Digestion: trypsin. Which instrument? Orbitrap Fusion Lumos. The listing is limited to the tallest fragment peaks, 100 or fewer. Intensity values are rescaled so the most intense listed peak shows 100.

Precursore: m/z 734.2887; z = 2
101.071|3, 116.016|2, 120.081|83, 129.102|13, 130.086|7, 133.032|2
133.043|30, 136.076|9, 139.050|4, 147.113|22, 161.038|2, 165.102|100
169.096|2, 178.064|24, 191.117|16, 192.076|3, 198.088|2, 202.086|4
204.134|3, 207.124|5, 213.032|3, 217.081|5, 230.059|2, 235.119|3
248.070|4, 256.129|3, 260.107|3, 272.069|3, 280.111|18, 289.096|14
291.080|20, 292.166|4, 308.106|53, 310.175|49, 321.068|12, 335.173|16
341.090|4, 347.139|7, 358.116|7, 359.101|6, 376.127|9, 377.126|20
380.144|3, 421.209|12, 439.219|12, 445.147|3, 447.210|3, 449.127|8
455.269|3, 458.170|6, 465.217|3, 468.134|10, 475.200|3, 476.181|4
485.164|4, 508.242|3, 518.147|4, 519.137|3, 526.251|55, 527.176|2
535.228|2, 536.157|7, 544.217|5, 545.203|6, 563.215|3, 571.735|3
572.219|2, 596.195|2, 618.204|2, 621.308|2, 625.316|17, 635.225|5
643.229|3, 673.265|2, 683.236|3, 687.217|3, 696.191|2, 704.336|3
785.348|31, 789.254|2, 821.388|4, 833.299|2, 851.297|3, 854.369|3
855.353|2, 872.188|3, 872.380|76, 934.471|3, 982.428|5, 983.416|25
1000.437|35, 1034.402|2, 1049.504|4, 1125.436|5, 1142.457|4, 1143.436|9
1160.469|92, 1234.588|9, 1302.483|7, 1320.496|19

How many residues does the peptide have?
11 residues long.

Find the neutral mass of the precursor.
Computed: 1466.563 Da. Method: (m/z − 1.00728) × 2.

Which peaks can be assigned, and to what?
147.113	y1 +K
310.175	y2 +Y
439.219	y3 +E
526.251	y4 +S
625.316	y5 +V
785.348	y6 +C(cam)
872.380	y7 +S
1000.437	y8 +Q
1160.469	y9 +C(cam)
1320.496	y10 +C(cam)
308.106	b2 +FC(cam)
468.134	b3 +C(cam)
596.195	b4 +Q
129.102	y1-18
130.086	y1-17
292.166	y2-18
421.209	y3-18
508.242	y4-18
854.369	y7-18
855.353	y7-17
982.428	y8-18
983.416	y8-17
1142.457	y9-18
1143.436	y9-17
571.735	y9-18^2
572.219	y9-17^2
1302.483	y10-18
280.111	a2
217.081	internal SE
230.059	internal SC(cam)-18
248.070	internal SC(cam)
260.107	internal C(cam)V
289.096	internal C(cam)Q
321.068	internal C(cam)C(cam)
347.139	internal SC(cam)V
358.116	internal C(cam)QS-18
376.127	internal C(cam)QS
380.144	internal SEY
449.127	internal C(cam)C(cam)Q
476.181	internal C(cam)VSE
536.157	internal C(cam)C(cam)QS
101.071	immonium Q
120.081	immonium F
133.043	immonium C(cam)
136.076	immonium Y

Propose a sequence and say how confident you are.
FC(cam)C(cam)QSC(cam)VSEYK
Match probability: 99%